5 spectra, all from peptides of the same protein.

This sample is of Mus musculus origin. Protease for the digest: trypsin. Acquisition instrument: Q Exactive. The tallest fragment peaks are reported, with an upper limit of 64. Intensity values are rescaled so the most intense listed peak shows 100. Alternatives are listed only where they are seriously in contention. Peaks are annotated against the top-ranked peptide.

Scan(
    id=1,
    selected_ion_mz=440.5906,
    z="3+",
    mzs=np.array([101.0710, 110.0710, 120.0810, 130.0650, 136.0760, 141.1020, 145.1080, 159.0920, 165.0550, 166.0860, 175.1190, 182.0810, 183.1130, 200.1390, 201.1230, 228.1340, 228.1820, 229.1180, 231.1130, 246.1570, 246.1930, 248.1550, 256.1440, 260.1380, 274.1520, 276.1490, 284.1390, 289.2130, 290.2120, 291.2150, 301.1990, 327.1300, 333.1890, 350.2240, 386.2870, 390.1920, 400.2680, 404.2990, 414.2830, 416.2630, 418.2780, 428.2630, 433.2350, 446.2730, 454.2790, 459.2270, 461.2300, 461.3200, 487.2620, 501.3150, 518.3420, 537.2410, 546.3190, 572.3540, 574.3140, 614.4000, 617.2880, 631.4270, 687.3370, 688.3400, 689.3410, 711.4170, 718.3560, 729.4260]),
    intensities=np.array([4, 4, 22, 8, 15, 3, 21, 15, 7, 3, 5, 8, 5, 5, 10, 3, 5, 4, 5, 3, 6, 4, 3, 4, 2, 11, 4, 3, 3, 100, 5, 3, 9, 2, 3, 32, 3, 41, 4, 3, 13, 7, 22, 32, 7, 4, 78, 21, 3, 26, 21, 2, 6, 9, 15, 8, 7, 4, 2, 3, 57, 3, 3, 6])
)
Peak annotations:
| m/z | ion |
|---|---|
| 145.1080 | cleaved tag |
| 200.1390 | internal-LN-CO |
| 201.1230 | internal-LD-CO |
| 228.1340 | internal-LN |
| 229.1180 | internal-LD |
| 248.1550 | a(1)+ |
| 276.1490 | b(1)+ |
| 291.2150 | y(1)+ |
| 386.2870 | y(2)-H2O+ |
| 390.1920 | b(2)+ |
| 404.2990 | y(2)+ |
| 433.2350 | a(3)+ |
| 461.2300 | b(3)+ |
| 501.3150 | y(3)-NH3+ |
| 518.3420 | y(3)+ |
| 546.3190 | a(4)+ |
| 574.3140 | b(4)+ |
| 614.4000 | y(4)-NH3+ |
| 631.4270 | y(4)+ |
| 689.3410 | b(5)+ |
| 729.4260 | y(5)-NH3+ |
Peptide call: (+144.10)-MNALDLNLK(+144.10)
P(correct): 0.99
Competing matches: none

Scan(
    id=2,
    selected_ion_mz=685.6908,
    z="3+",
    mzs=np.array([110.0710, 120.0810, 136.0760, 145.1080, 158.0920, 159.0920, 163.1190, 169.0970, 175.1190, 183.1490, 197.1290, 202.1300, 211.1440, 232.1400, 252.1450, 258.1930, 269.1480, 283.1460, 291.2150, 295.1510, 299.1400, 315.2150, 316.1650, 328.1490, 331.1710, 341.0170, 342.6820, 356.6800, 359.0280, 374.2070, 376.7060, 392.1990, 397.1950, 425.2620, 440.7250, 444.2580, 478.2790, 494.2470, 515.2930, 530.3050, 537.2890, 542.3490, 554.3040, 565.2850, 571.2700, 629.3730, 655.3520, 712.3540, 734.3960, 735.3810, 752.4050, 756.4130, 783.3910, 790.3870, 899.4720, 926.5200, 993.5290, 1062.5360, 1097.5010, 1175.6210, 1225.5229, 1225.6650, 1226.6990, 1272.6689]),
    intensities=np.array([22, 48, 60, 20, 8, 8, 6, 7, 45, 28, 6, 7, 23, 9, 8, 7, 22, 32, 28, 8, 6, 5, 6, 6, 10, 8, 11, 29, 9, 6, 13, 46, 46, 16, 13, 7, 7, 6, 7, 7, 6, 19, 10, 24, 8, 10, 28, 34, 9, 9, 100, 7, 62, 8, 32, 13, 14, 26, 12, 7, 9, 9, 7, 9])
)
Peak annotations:
| m/z | ion |
|---|---|
| 110.0710 | Imm-H |
| 120.0810 | Imm-F |
| 136.0760 | Imm-Y |
| 145.1080 | cleaved tag |
| 158.0920 | y(1)-NH3+ |
| 169.0970 | internal-PA |
| 175.1190 | y(1)+ |
| 183.1490 | internal-PL-CO |
| 211.1440 | internal-PL |
| 232.1400 | a(1)+ |
| 283.1460 | b(4)++ |
| 295.1510 | y(2)-NH3+ |
| 316.1650 | internal-PAF |
| 328.1490 | internal-PTE |
| 356.6800 | b(5)++ |
| 374.2070 | internal-PLY |
| 376.7060 | y(6)++ |
| 392.1990 | b(6)++ |
| 397.1950 | b(2)+ |
| 425.2620 | y(3)+ |
| 440.7250 | b(7)++ |
| 494.2470 | b(3)+ |
| 537.2890 | a(4)+ |
| 554.3040 | y(4)+ |
| 565.2850 | b(4)+ |
| 655.3520 | y(5)+ |
| 712.3540 | b(5)+ |
| 734.3960 | y(6)-H2O+ |
| 735.3810 | y(6)-NH3+ |
| 752.4050 | y(6)+ |
| 783.3910 | b(6)+ |
| 899.4720 | y(7)+ |
| 993.5290 | b(8)+ |
| 1062.5360 | y(8)+ |
| 1175.6210 | y(9)+ |
| 1272.6689 | y(10)+ |
Peptide call: (+144.10)-DHPAFAPLYFPTELHR
P(correct): 0.99
Competing matches: none

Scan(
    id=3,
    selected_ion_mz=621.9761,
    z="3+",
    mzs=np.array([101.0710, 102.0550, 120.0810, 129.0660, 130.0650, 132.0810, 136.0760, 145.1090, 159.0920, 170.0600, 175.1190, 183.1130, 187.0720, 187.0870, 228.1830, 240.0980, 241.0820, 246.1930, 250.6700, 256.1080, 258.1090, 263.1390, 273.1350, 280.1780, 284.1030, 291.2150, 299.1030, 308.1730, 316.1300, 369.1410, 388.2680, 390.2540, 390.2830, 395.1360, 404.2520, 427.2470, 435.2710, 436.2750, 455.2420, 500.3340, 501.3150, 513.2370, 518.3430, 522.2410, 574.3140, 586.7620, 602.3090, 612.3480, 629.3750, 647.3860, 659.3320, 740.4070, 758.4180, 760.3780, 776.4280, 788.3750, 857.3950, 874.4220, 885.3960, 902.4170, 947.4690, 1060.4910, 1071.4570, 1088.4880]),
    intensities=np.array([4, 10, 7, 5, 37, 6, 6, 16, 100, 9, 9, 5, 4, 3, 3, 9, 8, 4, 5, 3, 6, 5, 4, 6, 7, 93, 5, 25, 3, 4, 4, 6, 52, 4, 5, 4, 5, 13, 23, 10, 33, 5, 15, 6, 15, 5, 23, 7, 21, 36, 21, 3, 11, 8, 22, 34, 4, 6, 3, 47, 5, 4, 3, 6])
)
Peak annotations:
| m/z | ion |
|---|---|
| 101.0710 | Imm-Q |
| 102.0550 | Imm-E |
| 120.0810 | Imm-F |
| 136.0760 | Imm-Y |
| 145.1090 | cleaved tag |
| 159.0920 | Imm-W |
| 187.0720 | internal-GE |
| 240.0980 | internal-EQ-H2O |
| 258.1090 | internal-EQ |
| 280.1780 | a(1)+ |
| 291.2150 | y(1)+ |
| 308.1730 | b(1)+ |
| 316.1300 | internal-WE |
| 390.2830 | y(2)+ |
| 427.2470 | a(2)+ |
| 455.2420 | b(2)+ |
| 500.3340 | y(3)-H2O+ |
| 501.3150 | y(3)-NH3+ |
| 518.3430 | y(3)+ |
| 574.3140 | a(3)+ |
| 602.3090 | b(3)+ |
| 629.3750 | y(4)-H2O+ |
| 647.3860 | y(4)+ |
| 659.3320 | b(4)+ |
| 758.4180 | y(5)-H2O+ |
| 760.3780 | a(5)+ |
| 776.4280 | y(5)+ |
| 788.3750 | b(5)+ |
| 874.4220 | a(6)+ |
| 885.3960 | b(6)-NH3+ |
| 902.4170 | b(6)+ |
| 1088.4880 | b(7)+ |
Peptide call: (+144.10)-YFFGENWEEQVK(+144.10)
P(correct): 0.99
Competing matches: none

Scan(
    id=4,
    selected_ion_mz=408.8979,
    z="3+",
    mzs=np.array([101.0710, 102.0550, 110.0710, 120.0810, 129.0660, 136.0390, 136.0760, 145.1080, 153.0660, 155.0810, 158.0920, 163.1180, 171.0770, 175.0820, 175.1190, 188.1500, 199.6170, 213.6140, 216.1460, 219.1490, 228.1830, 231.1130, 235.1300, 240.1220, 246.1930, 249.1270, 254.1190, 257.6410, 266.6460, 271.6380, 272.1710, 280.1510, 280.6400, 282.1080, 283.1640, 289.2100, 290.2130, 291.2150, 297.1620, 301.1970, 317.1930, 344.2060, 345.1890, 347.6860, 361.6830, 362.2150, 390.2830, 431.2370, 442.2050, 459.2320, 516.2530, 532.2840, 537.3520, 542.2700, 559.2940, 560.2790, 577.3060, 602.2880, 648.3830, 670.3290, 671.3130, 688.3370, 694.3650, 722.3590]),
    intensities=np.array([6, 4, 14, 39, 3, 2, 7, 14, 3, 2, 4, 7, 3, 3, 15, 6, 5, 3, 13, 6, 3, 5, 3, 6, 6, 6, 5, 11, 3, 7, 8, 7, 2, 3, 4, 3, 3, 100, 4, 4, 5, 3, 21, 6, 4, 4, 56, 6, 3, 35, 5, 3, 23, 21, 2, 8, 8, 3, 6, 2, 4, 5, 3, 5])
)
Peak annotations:
| m/z | ion |
|---|---|
| 101.0710 | Imm-Q |
| 102.0550 | Imm-E |
| 120.0810 | Imm-F |
| 145.1080 | cleaved tag |
| 188.1500 | a(1)+ |
| 216.1460 | b(1)+ |
| 291.2150 | y(1)+ |
| 317.1930 | a(2)+ |
| 345.1890 | b(2)+ |
| 390.2830 | y(2)+ |
| 431.2370 | a(3)+ |
| 442.2050 | b(3)-NH3+ |
| 459.2320 | b(3)+ |
| 532.2840 | a(4)+ |
| 537.3520 | y(3)+ |
| 542.2700 | b(4)-H2O+ |
| 560.2790 | b(4)+ |
| 648.3830 | y(4)-NH3+ |
| 670.3290 | b(5)-H2O+ |
| 671.3130 | b(5)-NH3+ |
| 688.3370 | b(5)+ |
Peptide call: (+144.10)-AENTQFVK(+144.10)
P(correct): 0.99
Competing matches: none

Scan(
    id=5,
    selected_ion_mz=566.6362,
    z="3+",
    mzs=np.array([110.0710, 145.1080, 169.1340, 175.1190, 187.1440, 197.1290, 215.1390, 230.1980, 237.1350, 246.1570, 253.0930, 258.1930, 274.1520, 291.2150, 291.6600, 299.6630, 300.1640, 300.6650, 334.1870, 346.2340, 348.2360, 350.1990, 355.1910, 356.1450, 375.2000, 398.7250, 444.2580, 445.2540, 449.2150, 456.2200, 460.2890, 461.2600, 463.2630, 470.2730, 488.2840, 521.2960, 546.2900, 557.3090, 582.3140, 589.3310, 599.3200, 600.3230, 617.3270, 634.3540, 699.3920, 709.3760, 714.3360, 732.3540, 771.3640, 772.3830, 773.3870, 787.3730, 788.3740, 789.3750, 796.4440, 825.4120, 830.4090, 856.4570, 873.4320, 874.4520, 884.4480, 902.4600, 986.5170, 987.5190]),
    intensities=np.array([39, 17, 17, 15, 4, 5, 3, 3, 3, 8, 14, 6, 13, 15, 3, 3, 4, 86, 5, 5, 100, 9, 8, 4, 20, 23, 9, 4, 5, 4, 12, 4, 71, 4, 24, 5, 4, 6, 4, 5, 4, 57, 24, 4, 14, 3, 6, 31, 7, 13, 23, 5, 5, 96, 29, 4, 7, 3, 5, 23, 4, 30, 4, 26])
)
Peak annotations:
| m/z | ion |
|---|---|
| 110.0710 | Imm-H |
| 145.1080 | cleaved tag |
| 169.1340 | internal-PV-CO |
| 187.1440 | internal-TL-CO |
| 197.1290 | internal-PV |
| 215.1390 | internal-TL |
| 237.1350 | internal-VH |
| 246.1570 | a(1)+ |
| 253.0930 | internal-HD |
| 274.1520 | b(1)+ |
| 291.2150 | y(1)+ |
| 291.6600 | y(4)-H2O++ |
| 300.6650 | y(4)++ |
| 334.1870 | internal-PVH |
| 348.2360 | y(2)+ |
| 350.1990 | y(5)++ |
| 375.2000 | b(2)+ |
| 398.7250 | y(6)++ |
| 445.2540 | y(3)-H2O+ |
| 449.2150 | internal-PVHD |
| 460.2890 | a(3)+ |
| 463.2630 | y(3)+ |
| 470.2730 | b(3)-H2O+ |
| 488.2840 | b(3)+ |
| 582.3140 | y(4)-H2O+ |
| 589.3310 | a(4)+ |
| 599.3200 | b(4)-H2O+ |
| 600.3230 | y(4)+ |
| 617.3270 | b(4)+ |
| 699.3920 | y(5)+ |
| 714.3360 | b(5)-H2O+ |
| 732.3540 | b(5)+ |
| 771.3640 | b(6)-H2O+ |
| 789.3750 | b(6)+ |
| 796.4440 | y(6)+ |
| 884.4480 | b(7)-H2O+ |
| 902.4600 | b(7)+ |
Peptide call: (+144.10)-ETLEDGLPVHDGK(+144.10)
P(correct): 0.99
Competing matches: none

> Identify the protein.
Heme oxygenase 2 (Hmox2, O70252).

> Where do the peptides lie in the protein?
AENTQFVK (47-54), DHPAFAPLYFPTELHR (89-104), YFFGENWEEQVK (114-125), MNALDLNLK (205-213), ETLEDGLPVHDGK (246-258).

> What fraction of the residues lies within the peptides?
Coverage by residue: 58 of 315 (18%).